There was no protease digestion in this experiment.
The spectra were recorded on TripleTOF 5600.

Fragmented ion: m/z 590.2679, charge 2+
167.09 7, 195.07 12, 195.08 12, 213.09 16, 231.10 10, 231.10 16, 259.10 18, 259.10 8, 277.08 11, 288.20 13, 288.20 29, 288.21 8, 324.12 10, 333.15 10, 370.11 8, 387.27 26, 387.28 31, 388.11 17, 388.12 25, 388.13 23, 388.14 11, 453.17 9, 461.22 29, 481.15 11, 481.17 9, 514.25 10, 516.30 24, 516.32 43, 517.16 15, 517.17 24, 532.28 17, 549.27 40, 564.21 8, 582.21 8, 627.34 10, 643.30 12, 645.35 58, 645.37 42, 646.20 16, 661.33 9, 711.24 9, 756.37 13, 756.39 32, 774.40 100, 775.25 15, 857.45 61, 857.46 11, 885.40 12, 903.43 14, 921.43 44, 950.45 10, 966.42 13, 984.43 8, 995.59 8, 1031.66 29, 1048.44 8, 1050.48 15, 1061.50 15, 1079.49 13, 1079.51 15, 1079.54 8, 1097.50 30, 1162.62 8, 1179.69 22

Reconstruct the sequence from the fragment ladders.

The precursor, m/z 590.2679 with charge state 2+, has neutral mass 1178.521 Da.

The y ladder begins at 19.018 (water plus a proton) and is read from the C-terminus:
y2 288.20: +269.18 = a gap that may be L/I + R (this step gives no order)
y3 387.27: +99.07 = V
y4 516.32: +129.05 = E
y5 645.35: +129.03 = E
y6 774.40: +129.05 = E
y7 921.43: +147.03 = M(+15.99)
y8 1050.48: +129.05 = E
From the final y ion to the whole peptide (MH+): 129.05 = E

b series, reading in from the N-terminus, initial value a proton (1.007):
b2 259.10: +258.09 = possibly E + E
b? 1048.44: +789.34 = a stretch that the mass alone does not identify
What is left from the last b ion to MH+ less water: 113.08 = L/I

Between the cleavages of b 1048.44 and y 288.20, by the precursor mass: 156.10 = R

The peptide comes out as EEM(ox)EEEVRL, calculated mass 1178.513 Da. The steps do not tell L from I, so the letters chosen there are not shown by the ladders.

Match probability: 99%
Annotated peaks:
288.20 y2
387.27 y3
516.32 y4
645.35 y5
774.40 y6
921.43 y7
461.22 y7++
1050.48 y8
259.10 b2
1048.44 b8
627.34 y5-H2O
756.39 y6-H2O
903.43 y7-H2O
388.12 b3-H2O
517.16 b4-H2O
646.20 b5-H2O
775.25 b6-H2O
984.43 b8-CH4SO
231.10 a2
277.08 int(EM(ox))
388.14 int(EEE)